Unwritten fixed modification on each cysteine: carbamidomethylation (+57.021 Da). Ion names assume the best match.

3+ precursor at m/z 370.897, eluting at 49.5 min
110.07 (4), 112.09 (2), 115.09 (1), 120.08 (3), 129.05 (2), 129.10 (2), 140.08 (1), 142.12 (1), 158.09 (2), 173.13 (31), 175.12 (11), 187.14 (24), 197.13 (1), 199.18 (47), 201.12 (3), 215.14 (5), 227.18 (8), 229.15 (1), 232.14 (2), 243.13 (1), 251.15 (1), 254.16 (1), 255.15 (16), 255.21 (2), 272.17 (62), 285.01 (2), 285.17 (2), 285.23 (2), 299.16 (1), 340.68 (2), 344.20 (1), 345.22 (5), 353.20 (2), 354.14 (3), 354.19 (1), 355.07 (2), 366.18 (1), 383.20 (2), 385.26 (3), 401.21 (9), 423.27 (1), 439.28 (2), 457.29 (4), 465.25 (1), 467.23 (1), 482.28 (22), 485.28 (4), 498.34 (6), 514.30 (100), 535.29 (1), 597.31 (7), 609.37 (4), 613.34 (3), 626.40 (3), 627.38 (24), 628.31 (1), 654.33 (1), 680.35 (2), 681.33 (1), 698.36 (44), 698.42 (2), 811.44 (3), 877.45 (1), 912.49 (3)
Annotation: 175.12 (y1), 272.17 (y2), 385.26 (y3), 498.34 (y4), 626.40 (y5), 285.17 (b2), 485.28 (b4), 613.34 (b5), 158.09 (y1-NH3), 254.16 (y2-H2O), 255.15 (y2-NH3), 609.37 (y5-NH3), 354.19 (b3-H2O), 344.20 (a3), 457.29 (a4), 112.09 (imm. R-NH3)
Putative IDs: {"RQSIQILPR": "99%"}
Chemical formula: C48H87N17O13
Monoisotopic mass: 1109.6669 Da
Matched intensity: 25%
Cleavages seen: 6 of 8
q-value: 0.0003
Observed mass: 1109.669 Da

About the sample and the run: The peptides result from digestion with trypsin. The instrument was Orbitrap Exploris 480.